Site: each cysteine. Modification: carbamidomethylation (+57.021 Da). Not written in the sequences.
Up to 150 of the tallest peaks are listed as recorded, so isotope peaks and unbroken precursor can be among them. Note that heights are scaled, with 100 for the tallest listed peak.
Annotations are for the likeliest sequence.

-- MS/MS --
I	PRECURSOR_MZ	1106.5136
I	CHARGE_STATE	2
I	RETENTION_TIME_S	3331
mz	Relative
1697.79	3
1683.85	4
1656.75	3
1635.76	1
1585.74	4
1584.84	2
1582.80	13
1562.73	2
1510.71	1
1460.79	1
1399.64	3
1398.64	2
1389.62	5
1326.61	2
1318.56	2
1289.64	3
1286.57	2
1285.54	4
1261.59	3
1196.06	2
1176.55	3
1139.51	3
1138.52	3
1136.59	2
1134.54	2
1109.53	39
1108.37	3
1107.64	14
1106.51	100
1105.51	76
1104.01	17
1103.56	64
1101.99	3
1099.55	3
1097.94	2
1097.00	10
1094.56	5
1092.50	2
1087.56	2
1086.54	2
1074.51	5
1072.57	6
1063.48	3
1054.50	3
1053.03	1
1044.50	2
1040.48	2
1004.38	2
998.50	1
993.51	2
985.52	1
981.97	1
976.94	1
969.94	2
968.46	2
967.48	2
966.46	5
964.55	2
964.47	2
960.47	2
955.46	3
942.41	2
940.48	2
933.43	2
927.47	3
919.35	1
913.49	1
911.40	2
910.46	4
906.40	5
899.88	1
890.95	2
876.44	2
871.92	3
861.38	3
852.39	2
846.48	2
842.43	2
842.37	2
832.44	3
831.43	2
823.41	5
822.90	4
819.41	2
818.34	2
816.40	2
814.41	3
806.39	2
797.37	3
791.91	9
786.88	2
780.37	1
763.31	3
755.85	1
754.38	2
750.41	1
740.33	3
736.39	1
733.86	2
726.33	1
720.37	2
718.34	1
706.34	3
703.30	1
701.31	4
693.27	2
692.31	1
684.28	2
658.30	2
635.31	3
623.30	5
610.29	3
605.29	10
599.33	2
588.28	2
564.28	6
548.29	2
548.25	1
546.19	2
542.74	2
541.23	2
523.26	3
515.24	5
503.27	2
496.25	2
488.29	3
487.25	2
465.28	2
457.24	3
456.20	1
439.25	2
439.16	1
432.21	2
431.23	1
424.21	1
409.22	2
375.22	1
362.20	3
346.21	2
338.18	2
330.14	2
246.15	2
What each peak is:
y2: 338.18
y3: 409.22
y4: 496.25
y5: 610.29
y8: 966.46
y10: 1138.52
y11: 1285.54
y12: 1398.64
y15: 1697.79
b5: 515.24
b7: 701.31
b9: 927.47
b10: 1074.51
y9-H2O: 1063.48
y19-NH3++: 1054.50
b7-NH3: 684.28
b8-NH3: 797.37
b9-NH3: 910.46
precursor++: 1106.51
y10 iso1: 1139.51
y12 iso1: 1399.64
Assignment: SAENLGELLM[Oxidation]GDQIDNSAYR - 0.90
Theoretical neutral mass: 2211.0114 Da; Precursor error: +0.6 ppm; Share of listed intensity explained: 25%; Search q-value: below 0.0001; Order taken from the database: S1-L5, G6-E7, G11-D12, Q13-D15, Y19-R20

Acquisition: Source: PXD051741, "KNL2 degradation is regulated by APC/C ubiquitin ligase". The sample was prepared from Arabidopsis thaliana. Sample details: extract: IgG bead affinity purification, in-gel tryptic digest. The digesting enzyme was trypsin. Acquisition instrument: maXis.